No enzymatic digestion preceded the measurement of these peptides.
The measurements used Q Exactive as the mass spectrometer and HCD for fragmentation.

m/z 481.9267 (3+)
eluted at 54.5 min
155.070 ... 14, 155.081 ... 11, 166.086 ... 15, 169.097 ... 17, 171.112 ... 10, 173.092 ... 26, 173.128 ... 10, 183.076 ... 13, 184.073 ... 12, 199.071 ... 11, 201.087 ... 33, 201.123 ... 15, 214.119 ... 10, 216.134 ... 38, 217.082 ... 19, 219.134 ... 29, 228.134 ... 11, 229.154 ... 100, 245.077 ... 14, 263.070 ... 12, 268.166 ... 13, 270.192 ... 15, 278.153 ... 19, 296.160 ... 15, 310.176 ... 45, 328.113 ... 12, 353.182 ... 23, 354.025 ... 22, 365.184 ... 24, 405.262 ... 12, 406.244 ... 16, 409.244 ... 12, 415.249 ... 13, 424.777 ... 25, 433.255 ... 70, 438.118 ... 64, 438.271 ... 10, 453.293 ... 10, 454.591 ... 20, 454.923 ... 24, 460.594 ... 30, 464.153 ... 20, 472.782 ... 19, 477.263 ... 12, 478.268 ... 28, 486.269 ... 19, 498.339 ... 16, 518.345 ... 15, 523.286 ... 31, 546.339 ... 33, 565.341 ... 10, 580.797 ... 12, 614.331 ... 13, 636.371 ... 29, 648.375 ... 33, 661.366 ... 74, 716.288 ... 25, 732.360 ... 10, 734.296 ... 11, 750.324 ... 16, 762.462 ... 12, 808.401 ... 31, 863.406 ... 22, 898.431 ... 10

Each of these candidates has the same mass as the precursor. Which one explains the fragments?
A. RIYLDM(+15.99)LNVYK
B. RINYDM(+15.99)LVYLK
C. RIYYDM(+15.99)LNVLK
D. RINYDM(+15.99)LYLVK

Candidate A: RIYLDM(+15.99)LNVYK.

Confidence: confident
Peak annotations: 270.192 b2; 310.176 y2; 405.262 a3; 409.244 y3; 415.249 b3-H2O; 433.255 b3; 460.594 precursor-CH4SO^3; 518.345 a4; 523.286 y4; 546.339 b4; 636.371 y5; 661.366 b5; 808.401 b6; 898.431 y7